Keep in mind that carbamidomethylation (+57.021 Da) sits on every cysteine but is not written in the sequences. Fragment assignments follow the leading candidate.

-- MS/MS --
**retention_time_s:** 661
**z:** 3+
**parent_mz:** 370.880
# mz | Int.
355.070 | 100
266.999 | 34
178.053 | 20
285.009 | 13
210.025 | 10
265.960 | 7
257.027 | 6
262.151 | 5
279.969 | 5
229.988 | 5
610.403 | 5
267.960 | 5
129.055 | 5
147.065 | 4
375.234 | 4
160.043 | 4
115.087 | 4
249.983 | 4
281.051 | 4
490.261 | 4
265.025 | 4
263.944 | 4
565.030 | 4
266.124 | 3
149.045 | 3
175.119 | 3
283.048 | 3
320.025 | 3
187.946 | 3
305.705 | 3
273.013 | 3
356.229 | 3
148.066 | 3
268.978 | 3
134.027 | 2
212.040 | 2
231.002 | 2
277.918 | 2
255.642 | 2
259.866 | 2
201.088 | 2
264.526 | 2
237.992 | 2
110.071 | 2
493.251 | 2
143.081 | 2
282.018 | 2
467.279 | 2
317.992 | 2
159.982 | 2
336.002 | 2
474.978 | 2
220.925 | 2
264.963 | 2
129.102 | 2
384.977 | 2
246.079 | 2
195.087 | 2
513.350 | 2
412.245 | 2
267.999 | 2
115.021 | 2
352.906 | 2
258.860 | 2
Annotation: [(175.119, "y1"), (513.350, "y4"), (610.403, "y5"), (305.705, "y5^2"), (356.229, "y6^2"), (143.081, "b2"), (115.087, "a2")]
Proposed sequence: AAEQTPPIKR (prob. 90%)
PTMs: none
Theoretical neutral mass: 1109.6193 Da
Matched intensity: 6%
Bonds covered: 5 of 9
Residues the ladder does not order: E3-Q4, P7-K9

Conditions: Conditions of this sample: material: biological traces on historical clothing; extract: SDS-PAGE single band, trypsin digest. Digest: trypsin. For these measurements the instrument was Orbitrap Astral.